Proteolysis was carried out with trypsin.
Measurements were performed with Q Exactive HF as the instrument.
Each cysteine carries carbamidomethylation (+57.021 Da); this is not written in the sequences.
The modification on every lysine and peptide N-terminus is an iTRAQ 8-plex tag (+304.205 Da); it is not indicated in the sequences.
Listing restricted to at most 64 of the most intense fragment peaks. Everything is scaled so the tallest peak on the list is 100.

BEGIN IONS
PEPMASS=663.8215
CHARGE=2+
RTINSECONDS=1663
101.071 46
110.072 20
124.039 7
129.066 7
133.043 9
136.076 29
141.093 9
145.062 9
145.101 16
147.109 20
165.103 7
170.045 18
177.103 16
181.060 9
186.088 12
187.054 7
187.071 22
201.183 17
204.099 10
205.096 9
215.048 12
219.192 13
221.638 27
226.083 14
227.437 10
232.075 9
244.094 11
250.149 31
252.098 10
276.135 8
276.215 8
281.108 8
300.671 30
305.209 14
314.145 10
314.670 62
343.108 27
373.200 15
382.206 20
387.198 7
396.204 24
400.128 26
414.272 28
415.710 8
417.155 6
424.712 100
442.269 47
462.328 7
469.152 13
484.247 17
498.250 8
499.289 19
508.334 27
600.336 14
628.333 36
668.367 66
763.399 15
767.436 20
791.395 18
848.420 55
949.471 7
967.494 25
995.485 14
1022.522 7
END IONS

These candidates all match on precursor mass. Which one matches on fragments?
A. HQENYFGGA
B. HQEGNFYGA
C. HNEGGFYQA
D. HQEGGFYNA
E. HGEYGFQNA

It is E, HGEYGFQNA.

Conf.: 99%
Identified fragments: 101.071 -> immonium Q | 110.072 -> immonium H | 136.076 -> immonium Y | 186.088 -> y2-H2O | 187.071 -> y2-NH3 | 204.099 -> y2 | 305.209 -> intact tag | 314.145 -> y3-H2O | 387.198 -> b4-H2O++ | 396.204 -> b4++ | 414.272 -> a1 | 415.710 -> b5-H2O++ | 424.712 -> b5++ | 442.269 -> b1 | 498.250 -> b6++ | 499.289 -> b2 | 600.336 -> a3 | 628.333 -> b3 | 763.399 -> a4 | 791.395 -> b4 | 848.420 -> b5 | 967.494 -> a6 | 995.485 -> b6